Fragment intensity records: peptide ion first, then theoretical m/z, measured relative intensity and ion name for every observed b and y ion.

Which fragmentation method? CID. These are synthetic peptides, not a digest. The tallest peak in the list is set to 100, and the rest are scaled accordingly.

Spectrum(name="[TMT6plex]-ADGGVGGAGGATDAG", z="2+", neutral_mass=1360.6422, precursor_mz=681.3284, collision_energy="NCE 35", data={262.103: (4, "y3"), 301.207: (7, "b1"), 363.151: (14, "y4"), 416.234: (11, "b2"), 434.188: (4, "y5"), 473.256: (21, "b3"), 491.210: (11, "y6"), 530.277: (21, "b4"), 548.231: (36, "y7"), 619.268: (11, "y8"), 629.346: (100, "b5"), 686.367: (7, "b6"), 733.311: (61, "y10"), 743.389: (18, "b7"), 814.426: (86, "b8"), 832.380: (7, "y11"), 871.447: (25, "b9"), 928.469: (18, "b10"), 946.422: (4, "y13"), 999.506: (50, "b11"), 1061.449: (4, "y14"), 1100.553: (18, "b12"), 1215.580: (7, "b13")})

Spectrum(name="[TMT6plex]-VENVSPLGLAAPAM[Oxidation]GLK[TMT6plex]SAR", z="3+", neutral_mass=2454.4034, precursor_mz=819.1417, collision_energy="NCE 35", data={458.281: (20, "b2"), 572.324: (20, "b3"), 588.342: (60, "y9(2+)"), 623.861: (20, "y10(2+)"), 671.393: (60, "b4"), 758.425: (100, "b5"), 800.974: (80, "y14(2+)"), 849.500: (40, "y15(2+)"), 860.552: (20, "y6"), 893.016: (40, "y16(2+)"), 999.572: (40, "y18(2+)"), 1025.583: (60, "b8"), 1175.677: (80, "y9"), 1209.704: (20, "b10"), 1246.714: (20, "y10"), 1280.741: (40, "b11")})

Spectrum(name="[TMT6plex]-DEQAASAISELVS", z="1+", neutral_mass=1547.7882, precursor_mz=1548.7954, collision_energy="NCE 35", data={474.240: (4, "b2"), 602.298: (12, "b3"), 673.335: (16, "b4"), 744.373: (23, "b5"), 831.405: (22, "b6"), 902.442: (37, "b7"), 1015.526: (64, "b8"), 1102.558: (16, "b9"), 1231.600: (53, "b10"), 1344.684: (89, "b11"), 1443.753: (100, "b12")})

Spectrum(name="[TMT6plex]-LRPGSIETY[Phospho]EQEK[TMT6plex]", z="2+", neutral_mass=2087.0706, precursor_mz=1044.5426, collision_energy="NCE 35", data={343.254: (4, "b1"), 376.276: (18, "y1"), 491.798: (1, "b7(2+)"), 499.355: (20, "b2"), 505.318: (7, "y2"), 596.408: (1, "b3"), 633.377: (11, "y3"), 653.430: (3, "b4"), 663.836: (2, "b9(2+)"), 718.331: (2, "y9(2+)"), 728.358: (2, "b10(2+)"), 740.462: (3, "b5"), 746.842: (2, "y10(2+)"), 762.419: (3, "y4"), 792.387: (3, "b11(2+)"), 795.369: (3, "y11(2+)"), 853.546: (9, "b6"), 856.908: (12, "b12(2+)"), 873.419: (15, "y12(2+)"), 982.588: (41, "b7"), 1005.449: (100, "y5"), 1083.636: (4, "b8"), 1106.497: (14, "y6"), 1326.666: (4, "b9"), 1348.624: (3, "y8"), 1435.656: (3, "y9"), 1455.708: (9, "b10"), 1492.677: (8, "y10"), 1583.767: (5, "b11"), 1589.730: (24, "y11"), 1712.809: (12, "b12"), 1745.831: (2, "y12")})

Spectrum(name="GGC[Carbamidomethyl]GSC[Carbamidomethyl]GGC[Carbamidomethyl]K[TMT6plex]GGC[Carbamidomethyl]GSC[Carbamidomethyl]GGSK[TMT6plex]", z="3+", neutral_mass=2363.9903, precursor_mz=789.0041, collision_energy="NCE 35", data={275.081: (3, "b3"), 289.179: (2, "y4(2+)"), 369.194: (3, "y5(2+)"), 376.276: (12, "y1"), 412.710: (1, "y6(2+)"), 419.134: (2, "b5"), 463.308: (11, "y2"), 520.329: (12, "y3"), 521.236: (10, "y8(2+)"), 549.747: (2, "y9(2+)"), 577.351: (44, "y4"), 578.258: (16, "y10(2+)"), 579.165: (7, "b6"), 605.752: (8, "b10(2+)"), 634.263: (5, "b11(2+)"), 636.186: (5, "b7"), 662.773: (6, "b12(2+)"), 693.208: (12, "b8"), 737.381: (42, "y5"), 742.789: (38, "b13(2+)"), 756.887: (100, "y11(2+)"), 771.299: (63, "b14(2+)"), 814.815: (8, "b15(2+)"), 824.413: (16, "y6"), 836.902: (19, "y12(2+)"), 853.239: (5, "b9"), 865.413: (24, "y13(2+)"), 881.435: (29, "y7"), 893.924: (64, "y14(2+)"), 894.831: (29, "b16(2+)"), 923.341: (7, "b17(2+)"), 951.852: (7, "b18(2+)"), 973.939: (39, "y15(2+)"), 995.368: (8, "b19(2+)"), 1017.455: (15, "y16(2+)"), 1041.465: (10, "y8"), 1045.966: (26, "y17(2+)"), 1098.487: (8, "y9"), 1125.981: (3, "y18(2+)"), 1154.492: (2, "y19(2+)"), 1155.508: (15, "y10"), 1210.496: (6, "b10"), 1267.518: (2, "b11"), 1324.539: (3, "b12")})

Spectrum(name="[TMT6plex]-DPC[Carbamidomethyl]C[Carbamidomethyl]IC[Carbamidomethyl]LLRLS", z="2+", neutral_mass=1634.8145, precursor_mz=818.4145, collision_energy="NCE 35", data={345.197: (53, "b1"), 375.235: (3, "y3"), 488.319: (2, "y4"), 601.403: (3, "y5"), 602.281: (5, "b3"), 646.320: (5, "y10(2+)"), 709.351: (57, "b9(2+)"), 761.434: (9, "y6"), 762.311: (11, "b4"), 765.893: (23, "b10(2+)"), 874.518: (4, "y7"), 875.395: (12, "b5"), 1034.549: (5, "y8"), 1035.426: (11, "b6"), 1148.510: (9, "b7"), 1194.579: (1, "y9"), 1261.594: (5, "b8"), 1291.632: (100, "y10")})

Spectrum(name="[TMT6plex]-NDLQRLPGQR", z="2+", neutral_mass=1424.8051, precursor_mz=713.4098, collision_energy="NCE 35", data={303.178: (2, "y2"), 344.213: (11, "b1"), 360.199: (4, "y3"), 428.746: (5, "b5(2+)"), 457.252: (51, "y4"), 459.240: (100, "b2"), 484.293: (75, "y8(2+)"), 485.288: (11, "b6(2+)"), 533.814: (4, "b7(2+)"), 541.807: (14, "y9(2+)"), 562.325: (5, "b8(2+)"), 570.336: (33, "y5"), 572.324: (12, "b3"), 626.354: (54, "b9(2+)"), 700.383: (7, "b4"), 726.437: (4, "y6"), 854.495: (5, "y7"), 856.484: (23, "b5"), 967.580: (51, "y8"), 969.568: (30, "b6"), 1066.621: (4, "b7"), 1082.607: (5, "y9"), 1123.642: (5, "b8"), 1251.701: (32, "b9")})

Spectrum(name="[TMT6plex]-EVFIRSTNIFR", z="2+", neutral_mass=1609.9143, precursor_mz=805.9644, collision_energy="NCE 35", data={322.187: (4, "y2"), 359.213: (30, "b1"), 435.271: (5, "y3"), 437.771: (2, "b5(2+)"), 447.251: (3, "y7(2+)"), 458.281: (22, "b2"), 481.287: (2, "b6(2+)"), 503.793: (5, "y8(2+)"), 531.811: (2, "b7(2+)"), 549.314: (7, "y4"), 577.327: (10, "y9(2+)"), 588.832: (15, "b8(2+)"), 605.350: (28, "b3"), 626.862: (100, "y10(2+)"), 645.374: (25, "b9(2+)"), 650.362: (13, "y5"), 718.434: (75, "b4"), 737.394: (34, "y6"), 874.535: (15, "b5"), 893.495: (5, "y7"), 961.567: (3, "b6"), 1006.579: (4, "y8"), 1062.615: (5, "b7"), 1153.648: (5, "y9"), 1176.657: (9, "b8"), 1252.716: (9, "y10"), 1289.741: (11, "b9"), 1436.810: (53, "b10")})

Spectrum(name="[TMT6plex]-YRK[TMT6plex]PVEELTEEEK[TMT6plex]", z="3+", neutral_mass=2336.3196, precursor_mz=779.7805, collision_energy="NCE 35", data={376.276: (45, "y1"), 393.234: (4, "b1"), 432.729: (4, "y5(2+)"), 453.800: (4, "b3(2+)"), 489.271: (6, "y6(2+)"), 505.318: (30, "y2"), 549.335: (9, "b2"), 551.860: (11, "b5(2+)"), 553.793: (2, "y7(2+)"), 616.382: (66, "b6(2+)"), 618.314: (4, "y8(2+)"), 634.361: (36, "y3"), 667.848: (15, "y9(2+)"), 680.903: (100, "b7(2+)"), 716.374: (23, "y10(2+)"), 737.445: (45, "b8(2+)"), 763.404: (43, "y4"), 787.969: (11, "b9(2+)"), 852.490: (62, "b10(2+)"), 864.451: (36, "y5"), 895.003: (23, "y11(2+)"), 906.593: (6, "b3"), 917.012: (55, "b11(2+)"), 973.054: (8, "y12(2+)"), 977.535: (28, "y6"), 981.533: (47, "b12(2+)"), 1003.645: (6, "b4"), 1102.714: (2, "b5"), 1106.578: (25, "y7"), 1231.756: (4, "b6"), 1235.620: (4, "y8"), 1334.689: (2, "y9"), 1360.799: (4, "b7"), 1431.742: (6, "y10"), 1473.883: (2, "b8"), 1703.973: (4, "b10")})

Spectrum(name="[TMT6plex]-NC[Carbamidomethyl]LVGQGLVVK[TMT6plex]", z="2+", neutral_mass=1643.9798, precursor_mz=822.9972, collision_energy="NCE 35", data={344.213: (14, "b1"), 376.276: (100, "y1"), 465.303: (3, "y7(2+)"), 475.344: (52, "y2"), 504.244: (27, "b2"), 514.837: (2, "y8(2+)"), 571.379: (8, "y9(2+)"), 574.413: (38, "y3"), 617.328: (54, "b3"), 651.394: (3, "y10(2+)"), 687.497: (14, "y4"), 716.396: (71, "b4"), 744.518: (77, "y5"), 773.418: (34, "b5"), 872.577: (22, "y6"), 901.476: (37, "b6"), 929.598: (86, "y7"), 958.498: (18, "b7"), 1028.667: (37, "y8"), 1071.582: (34, "b8"), 1141.751: (20, "y9"), 1170.650: (54, "b9"), 1269.719: (59, "b10"), 1301.781: (22, "y10")})

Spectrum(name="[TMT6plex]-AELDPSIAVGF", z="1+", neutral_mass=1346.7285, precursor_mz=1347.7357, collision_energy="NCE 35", data={430.250: (5, "b2"), 543.334: (5, "b3"), 658.361: (100, "b4"), 690.382: (2, "y7"), 755.414: (2, "b5"), 842.446: (8, "b6"), 955.530: (22, "b7"), 1026.567: (33, "b8"), 1125.635: (46, "b9"), 1182.657: (21, "b10")})